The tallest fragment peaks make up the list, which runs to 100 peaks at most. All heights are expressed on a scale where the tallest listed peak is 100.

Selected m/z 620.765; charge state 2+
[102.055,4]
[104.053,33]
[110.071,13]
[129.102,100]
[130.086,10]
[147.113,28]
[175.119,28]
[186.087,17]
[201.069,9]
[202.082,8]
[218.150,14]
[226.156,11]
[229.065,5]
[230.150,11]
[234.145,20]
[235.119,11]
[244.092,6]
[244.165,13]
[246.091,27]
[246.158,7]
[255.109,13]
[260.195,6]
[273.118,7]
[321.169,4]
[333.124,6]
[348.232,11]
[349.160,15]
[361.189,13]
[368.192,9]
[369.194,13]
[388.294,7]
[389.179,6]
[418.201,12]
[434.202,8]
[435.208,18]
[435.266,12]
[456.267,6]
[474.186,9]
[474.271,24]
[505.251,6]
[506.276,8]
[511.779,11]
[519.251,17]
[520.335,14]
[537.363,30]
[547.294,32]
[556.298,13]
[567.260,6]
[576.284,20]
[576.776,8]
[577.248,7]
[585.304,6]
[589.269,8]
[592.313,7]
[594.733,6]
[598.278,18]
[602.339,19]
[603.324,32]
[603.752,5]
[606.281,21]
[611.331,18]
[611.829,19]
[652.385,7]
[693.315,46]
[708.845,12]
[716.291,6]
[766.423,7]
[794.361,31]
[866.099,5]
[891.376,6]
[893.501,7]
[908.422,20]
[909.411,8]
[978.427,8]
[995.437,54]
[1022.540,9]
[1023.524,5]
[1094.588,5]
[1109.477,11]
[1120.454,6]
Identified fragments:
y1 175.119
y4 418.201
y5 519.251
y6 606.281
y7 693.315
y8 794.361
y10 995.437
y11 1109.477
b2 246.091
b3 333.124
y9-NH3 891.376
b2-NH3 229.065
internal GGE 244.092
imm(E) 102.055
imm(M) 104.053
Sequence: MNSNTSSTGGER
Confidence in the match: confident, 99%
Not ruled out: none close
Elemental formula: C45H77N17O22S
Protein: Uncharacterized protein (Amuc_1875, B2UN78)
Protein positions: 1-12
Taxon: Akkermansia muciniphila
Stretches of unproven order: G9-E11

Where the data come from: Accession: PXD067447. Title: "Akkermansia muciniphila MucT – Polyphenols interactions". Taxonomy: Akkermansia muciniphila ATCC BAA-835. Recorded for this sample: strain: MucT (ATCC BAA-835); material: cells; medium: basal medium; treatment: vehicle control; time: 21 h. Proteins were digested with trypsin. Run on Orbitrap Exploris 480, fragmented with HCD.